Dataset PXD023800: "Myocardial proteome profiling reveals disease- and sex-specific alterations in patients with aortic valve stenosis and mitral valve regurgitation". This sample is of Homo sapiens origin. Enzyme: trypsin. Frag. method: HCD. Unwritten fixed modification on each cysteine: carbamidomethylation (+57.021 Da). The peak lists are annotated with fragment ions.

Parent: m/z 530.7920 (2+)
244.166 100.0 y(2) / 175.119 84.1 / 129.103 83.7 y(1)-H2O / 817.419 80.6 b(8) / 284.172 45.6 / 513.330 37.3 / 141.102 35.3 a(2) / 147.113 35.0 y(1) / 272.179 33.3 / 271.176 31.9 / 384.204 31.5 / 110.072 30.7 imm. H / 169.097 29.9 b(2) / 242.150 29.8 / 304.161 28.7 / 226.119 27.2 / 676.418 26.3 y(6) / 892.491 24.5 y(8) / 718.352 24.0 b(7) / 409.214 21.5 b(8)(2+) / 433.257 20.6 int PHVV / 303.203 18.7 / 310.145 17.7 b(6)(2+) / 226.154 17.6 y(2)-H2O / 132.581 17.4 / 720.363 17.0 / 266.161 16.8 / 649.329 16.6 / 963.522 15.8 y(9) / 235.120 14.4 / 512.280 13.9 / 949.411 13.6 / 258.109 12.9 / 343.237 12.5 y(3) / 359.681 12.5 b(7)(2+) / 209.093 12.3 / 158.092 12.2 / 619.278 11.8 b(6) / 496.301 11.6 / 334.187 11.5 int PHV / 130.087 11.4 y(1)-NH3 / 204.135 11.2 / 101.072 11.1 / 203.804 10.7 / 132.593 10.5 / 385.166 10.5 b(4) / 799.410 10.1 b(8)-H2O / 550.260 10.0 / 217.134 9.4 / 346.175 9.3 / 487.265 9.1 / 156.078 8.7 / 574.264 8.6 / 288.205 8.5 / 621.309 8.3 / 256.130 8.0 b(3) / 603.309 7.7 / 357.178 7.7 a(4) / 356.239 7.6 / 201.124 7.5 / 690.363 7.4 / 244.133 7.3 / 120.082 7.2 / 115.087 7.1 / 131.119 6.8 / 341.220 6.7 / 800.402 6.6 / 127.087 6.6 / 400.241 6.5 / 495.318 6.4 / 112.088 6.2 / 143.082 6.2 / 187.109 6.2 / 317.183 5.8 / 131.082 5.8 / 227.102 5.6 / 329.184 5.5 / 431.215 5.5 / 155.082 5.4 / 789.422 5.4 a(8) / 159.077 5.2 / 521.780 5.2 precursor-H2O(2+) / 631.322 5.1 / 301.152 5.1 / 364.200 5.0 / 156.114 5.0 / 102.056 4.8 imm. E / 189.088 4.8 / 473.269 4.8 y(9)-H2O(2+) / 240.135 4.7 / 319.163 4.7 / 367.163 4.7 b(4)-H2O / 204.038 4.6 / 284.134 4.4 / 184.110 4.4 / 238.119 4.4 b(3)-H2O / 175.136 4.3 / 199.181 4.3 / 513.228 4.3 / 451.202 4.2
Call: PASEPHVVPK (near certain)
PTMs: none
Formula: C48H77N13O14
Theoretical neutral mass: 1059.5713 Da
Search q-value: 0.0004
Source protein: Titin (TTN, Q8WZ42)
Location: 753-762
Taxon: Homo sapiens
Measured neutral mass: 1059.569 Da
Order not fixed by the main ion series: P5-H6